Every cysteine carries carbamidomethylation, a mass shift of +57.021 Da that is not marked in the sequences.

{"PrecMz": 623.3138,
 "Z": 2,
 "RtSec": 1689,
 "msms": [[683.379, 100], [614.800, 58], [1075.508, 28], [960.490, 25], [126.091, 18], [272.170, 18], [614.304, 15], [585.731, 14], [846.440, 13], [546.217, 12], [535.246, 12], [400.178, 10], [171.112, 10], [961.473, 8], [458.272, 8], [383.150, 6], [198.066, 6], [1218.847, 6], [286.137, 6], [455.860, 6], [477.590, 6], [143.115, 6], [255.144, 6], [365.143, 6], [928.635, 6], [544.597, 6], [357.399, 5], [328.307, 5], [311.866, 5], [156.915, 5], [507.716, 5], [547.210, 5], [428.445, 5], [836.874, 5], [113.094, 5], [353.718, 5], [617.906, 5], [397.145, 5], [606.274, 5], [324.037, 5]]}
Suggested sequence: (+42.01)-KDNYPQSVPR
Conf.: 0.99
Other contenders: none in contention
Mods: acetylation on the N-terminus; Matched intensity: 66%; Backbone bonds with an ion: 6 of 9; Source protein: Unconventional myosin-Ic (MYO1C, O00159); Organism: Homo sapiens; Neutral mass: 1244.613 Da
Explained peaks: a1 (143.115) | b1 (171.112) | y2-17 (255.144) | y2 (272.170) | b2 (286.137) | b3-17 (383.150) | b3 (400.178) | y4 (458.272) | b4-17 (546.217) | prec-18^2 (614.304) | prec-17^2 (614.800) | y6 (683.379) | y7 (846.440) | y8 (960.490) | y9 (1075.508)

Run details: Species sampled: Homo sapiens. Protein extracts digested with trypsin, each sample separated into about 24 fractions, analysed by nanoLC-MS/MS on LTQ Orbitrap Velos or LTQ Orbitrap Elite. Digestion: trypsin. Fragmentation method: HCD.